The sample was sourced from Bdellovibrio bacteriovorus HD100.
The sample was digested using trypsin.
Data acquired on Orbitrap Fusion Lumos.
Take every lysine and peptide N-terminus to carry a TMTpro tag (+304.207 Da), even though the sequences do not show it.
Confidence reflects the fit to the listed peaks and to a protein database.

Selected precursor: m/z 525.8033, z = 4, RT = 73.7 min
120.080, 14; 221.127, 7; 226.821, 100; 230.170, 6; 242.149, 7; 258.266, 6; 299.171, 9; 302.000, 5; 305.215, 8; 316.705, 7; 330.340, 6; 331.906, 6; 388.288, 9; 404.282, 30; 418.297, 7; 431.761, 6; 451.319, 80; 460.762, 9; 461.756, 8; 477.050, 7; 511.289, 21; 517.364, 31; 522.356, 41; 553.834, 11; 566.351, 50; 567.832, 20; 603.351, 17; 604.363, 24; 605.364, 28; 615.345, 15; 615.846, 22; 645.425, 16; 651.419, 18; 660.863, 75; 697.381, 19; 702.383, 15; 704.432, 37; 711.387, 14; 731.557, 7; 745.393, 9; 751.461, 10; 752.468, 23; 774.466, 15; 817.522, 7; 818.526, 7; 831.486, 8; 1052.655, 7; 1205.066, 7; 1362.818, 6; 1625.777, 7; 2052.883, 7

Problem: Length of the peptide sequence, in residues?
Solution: A total of 13 residues.

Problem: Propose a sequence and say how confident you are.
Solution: GRFQEVIADTIDK, 99%

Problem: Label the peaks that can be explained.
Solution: [(120.080, "F immonium"), (305.215, "intact tag"), (451.319, "y1"), (461.756, "b5++"), (511.289, "b6++"), (566.351, "y2"), (567.832, "b7++"), (603.351, "b8++"), (660.863, "b9++"), (702.383, "b10-H2O++"), (711.387, "b10++")]

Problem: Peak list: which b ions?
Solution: b5, b6, b7, b8, b9 and b10.

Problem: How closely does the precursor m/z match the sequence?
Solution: Calculated m/z: 525.8041; error: -1.5 ppm.

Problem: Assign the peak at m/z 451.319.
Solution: m/z 451.319 is y1: the last residue (K), charge 1+.

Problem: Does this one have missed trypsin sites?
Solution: 1 skipped, after R2.